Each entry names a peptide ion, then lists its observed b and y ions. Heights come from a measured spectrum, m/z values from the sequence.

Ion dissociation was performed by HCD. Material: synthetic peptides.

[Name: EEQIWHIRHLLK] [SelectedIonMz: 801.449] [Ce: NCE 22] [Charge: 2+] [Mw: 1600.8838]
728.40:1.00 "b11++"
671.85:0.41 "b10++"
666.44:0.24 "y5"
916.58:0.23 "y7"
779.53:0.16 "y6"
1102.66:0.16 "y8"
1092.56:0.16 "b8"
260.20:0.13 "y2"
823.37:0.13 "b6"
736.93:0.12 "y11++"
510.34:0.12 "y4"
387.15:0.11 "b3"
936.46:0.11 "b7"
615.31:0.08 "b9++"
373.28:0.08 "y3"
500.24:0.07 "b4"
608.38:0.07 "y9++"
147.11:0.05 "y1"
$$$$

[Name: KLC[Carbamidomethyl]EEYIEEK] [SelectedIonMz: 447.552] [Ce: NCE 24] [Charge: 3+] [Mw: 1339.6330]
518.28:1.00 "y4"
660.30:0.73 "b5"
681.35:0.59 "y5"
405.20:0.55 "y3"
823.37:0.36 "b6"
147.11:0.28 "y1"
276.16:0.26 "y2"
531.26:0.24 "b4"
259.64:0.19 "y4++"
402.22:0.14 "b3"
341.18:0.13 "y5++"
242.19:0.05 "b2"
$$$$

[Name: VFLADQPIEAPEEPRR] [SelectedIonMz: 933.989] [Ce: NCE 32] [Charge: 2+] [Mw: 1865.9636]
661.35:1.00 "y11++"
247.14:0.66 "b2"
175.12:0.48 "y1"
428.27:0.47 "y3"
854.45:0.33 "y7"
360.23:0.30 "b3"
597.32:0.28 "y10++"
1193.63:0.24 "y10"
557.32:0.11 "y4"
783.41:0.09 "y6"
$$$$

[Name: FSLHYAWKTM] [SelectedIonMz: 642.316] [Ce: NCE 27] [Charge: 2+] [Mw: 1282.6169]
567.79:1.00 "b9++"
251.11:0.76 "y2"
905.43:0.74 "b7"
719.35:0.73 "b6"
1033.53:0.55 "b8"
485.25:0.49 "b4"
648.31:0.36 "b5"
636.32:0.31 "y5"
799.38:0.29 "y6"
379.20:0.28 "y3"
517.27:0.25 "b8++"
468.72:0.21 "y7++"
525.27:0.20 "y8++"
235.11:0.18 "b2"
150.06:0.18 "y1"
$$$$

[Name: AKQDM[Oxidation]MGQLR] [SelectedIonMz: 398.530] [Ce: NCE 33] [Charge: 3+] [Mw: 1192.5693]
473.28:1.00 "y4"
175.12:0.41 "y1"
604.32:0.32 "y5"
416.26:0.25 "y3"
288.20:0.19 "y2"
443.22:0.19 "b4"
200.14:0.10 "b2"
590.26:0.08 "b5"
222.12:0.06 "b4++"
328.20:0.04 "b3"
561.77:0.03 "y9++"
295.63:0.03 "b5++"
866.39:0.02 "y7"
510.24:0.02 "b9++"
$$$$

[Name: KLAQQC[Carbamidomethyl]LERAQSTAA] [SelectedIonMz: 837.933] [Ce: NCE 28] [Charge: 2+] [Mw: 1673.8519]
793.41:1.00 "b14++"
663.85:0.53 "b11++"
757.89:0.46 "b13++"
707.37:0.34 "b12++"
1234.58:0.24 "y11"
704.37:0.20 "y7"
833.41:0.19 "y8"
1433.68:0.19 "y13"
1106.53:0.17 "y10"
1362.64:0.14 "y12"
946.50:0.11 "y9"
349.17:0.09 "y4"
842.46:0.08 "b7"
242.19:0.07 "b2"
599.82:0.07 "b10++"
$$$$

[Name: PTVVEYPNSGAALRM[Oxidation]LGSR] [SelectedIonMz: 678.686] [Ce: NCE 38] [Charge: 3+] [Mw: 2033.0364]
199.11:1.00 "b2"
298.18:0.56 "b3"
673.35:0.45 "y13++"
754.89:0.29 "y14++"
175.12:0.27 "y1"
819.41:0.25 "y15++"
868.94:0.16 "y16++"
397.24:0.14 "b4"
918.48:0.11 "y17++"
526.29:0.08 "b5"
969.00:0.08 "y18++"
624.83:0.07 "y12++"
319.17:0.07 "y3"
801.90:0.06 "b15++"
432.26:0.06 "y4"
689.35:0.03 "b6"
579.29:0.03 "y5"
567.81:0.03 "y11++"
262.15:0.02 "y2"
$$$$

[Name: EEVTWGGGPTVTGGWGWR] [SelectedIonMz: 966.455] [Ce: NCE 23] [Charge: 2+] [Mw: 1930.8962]
1287.62:1.00 "y13"
819.39:0.88 "y7"
787.88:0.52 "y15++"
1116.56:0.41 "y10"
737.35:0.36 "y14++"
1230.60:0.35 "y12"
718.34:0.31 "y6"
1173.58:0.28 "y11"
418.22:0.28 "y3"
459.21:0.25 "b4"
837.41:0.25 "y16++"
645.29:0.21 "b5"
1473.70:0.21 "y14"
1113.52:0.18 "b11"
816.35:0.15 "b8"
358.16:0.15 "b3"
259.09:0.13 "b2"
702.31:0.12 "b6"
175.12:0.12 "y1"
918.46:0.09 "y8"
1574.75:0.09 "y15"
661.32:0.08 "y5"
759.33:0.08 "b7"
1214.57:0.08 "b12"
361.20:0.07 "y2"
604.30:0.07 "y4"
644.32:0.06 "y13++"
1014.45:0.04 "b10"
1514.69:0.04 "b15"
1271.59:0.02 "b13"
1019.51:0.02 "y9"
1328.61:0.01 "b14"
1757.79:0.01 "b17"
1571.71:0.01 "b16"
$$$$

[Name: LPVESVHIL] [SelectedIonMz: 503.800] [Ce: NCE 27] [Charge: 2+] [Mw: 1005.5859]
447.26:1.00 "y8++"
381.71:0.29 "b7++"
796.46:0.17 "y7"
762.41:0.15 "b7"
697.39:0.14 "y6"
438.25:0.13 "b8++"
893.51:0.09 "y8"
211.14:0.09 "b2"
245.19:0.06 "y2"
568.35:0.05 "y5"
310.21:0.02 "b3"
625.36:0.02 "b6"
439.26:0.02 "b4"
398.73:0.01 "y7++"
481.31:0.01 "y4"
875.50:0.01 "b8"
526.29:0.01 "b5"
132.10:0.01 "y1"
$$$$